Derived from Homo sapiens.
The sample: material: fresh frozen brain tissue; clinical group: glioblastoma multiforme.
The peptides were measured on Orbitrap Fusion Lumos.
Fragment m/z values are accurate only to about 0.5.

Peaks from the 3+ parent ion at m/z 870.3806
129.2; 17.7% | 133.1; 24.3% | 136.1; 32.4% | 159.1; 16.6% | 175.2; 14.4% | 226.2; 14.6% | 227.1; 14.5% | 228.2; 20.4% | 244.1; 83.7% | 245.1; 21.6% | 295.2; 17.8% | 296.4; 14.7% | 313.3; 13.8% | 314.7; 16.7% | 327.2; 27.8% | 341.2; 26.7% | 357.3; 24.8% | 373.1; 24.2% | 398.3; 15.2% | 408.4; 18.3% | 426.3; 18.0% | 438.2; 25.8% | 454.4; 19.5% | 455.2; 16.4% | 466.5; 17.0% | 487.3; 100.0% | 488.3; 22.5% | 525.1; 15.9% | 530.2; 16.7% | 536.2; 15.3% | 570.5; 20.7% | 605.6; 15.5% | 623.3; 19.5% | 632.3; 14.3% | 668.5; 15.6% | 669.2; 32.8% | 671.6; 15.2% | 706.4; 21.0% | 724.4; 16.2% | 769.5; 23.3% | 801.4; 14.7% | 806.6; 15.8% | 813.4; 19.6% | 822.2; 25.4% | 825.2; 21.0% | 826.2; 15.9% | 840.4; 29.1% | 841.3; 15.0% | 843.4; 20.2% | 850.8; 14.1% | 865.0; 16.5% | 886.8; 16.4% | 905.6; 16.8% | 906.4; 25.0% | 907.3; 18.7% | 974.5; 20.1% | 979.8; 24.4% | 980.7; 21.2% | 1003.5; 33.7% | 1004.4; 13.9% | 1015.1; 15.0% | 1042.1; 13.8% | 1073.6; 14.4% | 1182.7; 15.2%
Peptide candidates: not identified